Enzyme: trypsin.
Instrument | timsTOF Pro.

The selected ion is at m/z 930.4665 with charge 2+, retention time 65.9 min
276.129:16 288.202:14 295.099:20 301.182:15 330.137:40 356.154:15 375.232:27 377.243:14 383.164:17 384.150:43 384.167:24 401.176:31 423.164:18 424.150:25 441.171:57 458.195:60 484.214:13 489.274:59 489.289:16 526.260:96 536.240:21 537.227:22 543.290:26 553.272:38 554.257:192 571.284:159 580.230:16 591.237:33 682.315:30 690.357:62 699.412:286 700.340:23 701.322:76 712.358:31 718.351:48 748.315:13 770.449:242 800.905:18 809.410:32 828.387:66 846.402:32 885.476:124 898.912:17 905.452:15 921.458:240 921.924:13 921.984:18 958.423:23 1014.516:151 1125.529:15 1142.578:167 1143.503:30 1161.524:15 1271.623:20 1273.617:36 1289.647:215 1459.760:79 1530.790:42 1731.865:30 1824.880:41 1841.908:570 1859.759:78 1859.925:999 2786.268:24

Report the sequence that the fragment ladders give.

The uncharged mass of the precursor at m/z 930.4665 (2+) is 1858.918 Da.

y ladder as read from the C-terminus, with water plus a proton (19.018) as the base:
y2 288.202: +269.184 = maybe L/I + R; order not shown
y3 375.232: +87.030 = S
y4 489.274: +114.042 = N
y6 699.412: +210.138 = maybe L/I + P; order not shown
y7 770.449: +71.037 = A
y8 885.476: +115.027 = D
y9 1014.516: +129.040 = E
y10 1142.578: +128.062 = Q
y11 1289.647: +147.069 = F
y13 1459.760: +170.113 = maybe A + V, or G + L/I; order not shown
y14 1530.790: +71.030 = A
y16 1731.865: +201.075 = maybe N + S; order not shown
From the final y ion to the whole peptide (MH+): 128.06 = Q

The b ions, taken from the N-terminus, build up from a proton (1.007):
b 330.137: +329.130 = a stretch of undetermined residues
b 401.176: +71.039 = A
b 458.195: +57.019 = G
b 571.284: +113.089 = L/I
b 718.351: +147.067 = F
b 846.402: +128.051 = Q
b 1161.524: +315.122 = maybe E + W; order not shown

What the steps support is Q[gap 201.075]AGLFQEDA[gap 210.138]NS[gap 269.184]; they leave the rest open. Each L may be isoleucine.

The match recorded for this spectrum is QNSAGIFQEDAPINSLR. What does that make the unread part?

The gap of 201.075 is NS, calculated 201.075.
The gap of 210.138 is PI, calculated 210.137.
The gap of 269.184 is LR, calculated 269.185.
Calculated mass 1858.917 Da; observed 1858.918 Da.

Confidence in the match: very strong, 99%
Annotation: 288.202 y2 | 375.232 y3 | 489.274 y4 | 699.412 y6 | 770.449 y7 | 885.476 y8 | 1014.516 y9 | 1142.578 y10 | 1289.647 y11 | 1459.760 y13 | 1530.790 y14 | 809.410 y15++ | 1731.865 y16 | 330.137 b3 | 401.176 b4 | 458.195 b5 | 571.284 b6 | 718.351 b7 | 846.402 b8 | 1161.524 b11 | 1271.623 y11-H2O | 800.905 y15-NH3++ | 383.164 b4-H2O | 384.150 b4-NH3 | 441.171 b5-NH3 | 553.272 b6-H2O | 554.257 b6-NH3 | 700.340 b7-H2O | 701.322 b7-NH3 | 828.387 b8-H2O | 958.423 b9-NH3 | 1143.503 b11-H2O | 543.290 a6 | 690.357 a7 | 921.458 p-H2O++ | 1859.925 p